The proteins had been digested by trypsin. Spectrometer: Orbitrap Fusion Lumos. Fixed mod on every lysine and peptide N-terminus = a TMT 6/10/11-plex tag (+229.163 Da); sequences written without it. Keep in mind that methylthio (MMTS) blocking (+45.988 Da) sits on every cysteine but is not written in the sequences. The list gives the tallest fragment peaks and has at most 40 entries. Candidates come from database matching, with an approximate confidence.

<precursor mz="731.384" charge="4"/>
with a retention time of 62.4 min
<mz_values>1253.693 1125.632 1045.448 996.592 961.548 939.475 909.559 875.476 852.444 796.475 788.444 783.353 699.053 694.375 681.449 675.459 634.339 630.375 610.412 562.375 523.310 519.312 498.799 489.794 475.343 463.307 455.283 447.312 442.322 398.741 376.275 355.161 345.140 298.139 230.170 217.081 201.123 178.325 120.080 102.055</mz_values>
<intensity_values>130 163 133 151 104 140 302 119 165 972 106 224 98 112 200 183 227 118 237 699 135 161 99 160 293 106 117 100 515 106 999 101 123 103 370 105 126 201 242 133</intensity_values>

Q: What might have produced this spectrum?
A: {"VIPAADLSEQISTAGTEASGTGNM(ox)K": "99%"}

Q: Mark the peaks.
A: imm E 102.055, int(LS) 201.123, int(SE) 217.081, cleaved tag 230.170, int(SEQ) 345.140, int(PAAD) 355.161, y1 376.275, b2 442.322, y2 523.310, b4 610.412, y4-CH4SO 630.375, b5 681.449, y4 694.375, y6-CH4SO 788.444, b6 796.475, y6 852.444, y7-CH4SO 875.476, b7 909.559, y7 939.475, b8 996.592, b9 1125.632, b10 1253.693
Probably mixed in: AAFDM(ox)FDADGGGDISVK, 3+, precursor 730.70. Ions: y2 475.343, b3 519.312, y3 562.375, b4 634.339, y4 675.459, y8 961.548